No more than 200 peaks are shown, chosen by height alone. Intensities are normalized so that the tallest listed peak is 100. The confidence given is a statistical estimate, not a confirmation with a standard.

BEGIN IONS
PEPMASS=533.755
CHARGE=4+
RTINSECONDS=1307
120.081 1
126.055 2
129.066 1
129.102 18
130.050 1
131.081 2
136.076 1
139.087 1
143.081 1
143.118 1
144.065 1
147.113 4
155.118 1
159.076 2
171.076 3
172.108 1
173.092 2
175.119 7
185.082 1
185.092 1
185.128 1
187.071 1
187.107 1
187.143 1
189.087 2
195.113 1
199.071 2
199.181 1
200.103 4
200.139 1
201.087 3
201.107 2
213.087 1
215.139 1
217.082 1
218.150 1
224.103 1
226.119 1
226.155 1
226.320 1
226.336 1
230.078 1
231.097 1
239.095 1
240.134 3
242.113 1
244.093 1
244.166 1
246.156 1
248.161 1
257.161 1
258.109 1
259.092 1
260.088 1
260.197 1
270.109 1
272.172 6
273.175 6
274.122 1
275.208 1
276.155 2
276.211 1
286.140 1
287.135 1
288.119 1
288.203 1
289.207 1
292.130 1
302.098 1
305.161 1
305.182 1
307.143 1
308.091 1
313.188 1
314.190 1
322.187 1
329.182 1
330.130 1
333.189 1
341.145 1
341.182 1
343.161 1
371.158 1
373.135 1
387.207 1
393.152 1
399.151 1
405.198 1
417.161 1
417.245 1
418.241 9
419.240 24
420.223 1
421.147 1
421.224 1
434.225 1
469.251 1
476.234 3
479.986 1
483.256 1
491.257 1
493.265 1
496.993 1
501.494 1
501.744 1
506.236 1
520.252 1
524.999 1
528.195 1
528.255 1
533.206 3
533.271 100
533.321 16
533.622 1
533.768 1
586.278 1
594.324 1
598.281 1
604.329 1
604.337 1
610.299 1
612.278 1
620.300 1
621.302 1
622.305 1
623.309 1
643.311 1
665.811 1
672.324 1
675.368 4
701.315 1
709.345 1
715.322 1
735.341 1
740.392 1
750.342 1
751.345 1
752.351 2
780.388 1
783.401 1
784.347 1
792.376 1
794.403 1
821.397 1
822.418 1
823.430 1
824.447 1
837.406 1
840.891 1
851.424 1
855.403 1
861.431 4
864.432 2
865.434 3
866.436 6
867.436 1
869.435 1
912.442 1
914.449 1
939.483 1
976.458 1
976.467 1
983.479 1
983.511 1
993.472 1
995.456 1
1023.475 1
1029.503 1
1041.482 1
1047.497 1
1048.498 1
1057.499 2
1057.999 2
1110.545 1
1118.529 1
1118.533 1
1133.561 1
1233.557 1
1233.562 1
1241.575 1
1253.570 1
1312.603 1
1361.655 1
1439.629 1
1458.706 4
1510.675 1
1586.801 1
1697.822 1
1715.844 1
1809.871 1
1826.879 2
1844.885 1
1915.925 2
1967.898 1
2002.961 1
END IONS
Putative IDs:
* ESAEEKPKDAADGEAKAEEK (0.99)
Calculated monoisotopic mass: 2130.9917 Da; Matched intensity: 20%; Bond coverage: 18 of 19; Species: Rattus norvegicus
Fragment assignments: 147.113: y1, 276.155: y2, 405.198: y3, 476.234: y4, 604.329: y5, 675.368: y6, 861.431: y8, 976.458: y9, 1047.497: y10, 1118.529: y11, 1233.557: y12, 1361.655: y13, 1458.706: y14, 1586.801: y15, 1715.844: y16, 1844.885: y17, 1915.925: y18, 2002.961: y19, 501.494: y19++++, 217.082: b2, 288.119: b3, 417.161: b4, 129.102: y1-H2O, 329.182: y6-H2O++, 672.324: y13-H2O++, 1697.822: y16-H2O, 1826.879: y17-H2O, 993.472: y19-NH3++, 199.071: b2-H2O, 270.109: b3-H2O, 399.151: b4-H2O, 528.195: b5-H2O, 1253.570: b12-H2O, 1439.629: b14-H2O, 1510.675: b15-H2O, 855.403: b17-H2O++, 1967.898: b19-H2O, 189.087: a2, 244.093: int. ADG, 258.109: int. DAA, 302.098: int. DGE, 330.130: int. AEE, 341.182: int. PKD, 373.135: int. DAAD, 483.256: int. PKDAA, 598.281: int. PKDAAD, 501.744: y19++++ 13C, 1048.498: y10 13C

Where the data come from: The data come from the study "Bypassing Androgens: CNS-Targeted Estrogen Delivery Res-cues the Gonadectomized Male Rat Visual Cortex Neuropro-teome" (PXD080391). Source species: Rattus norvegicus. The study asks how androgen deprivation by orchiectomy changes the visual cortex proteome of male Brown Norway rats. It also tests whether brain-targeted estradiol delivery from DHED prodrug eye drops reverses these changes. The discovery comparison is intact (naive) versus orchiectomized rats, n=5 each; a second set compares orchiectomized rats given DHED or vehicle eye drops for 21 days. Conditions of this sample: strain: Brown Norway; material: visual cortex; treatment: orchiectomy. The digestion used trypsin. Spectrometer: Orbitrap Exploris 480.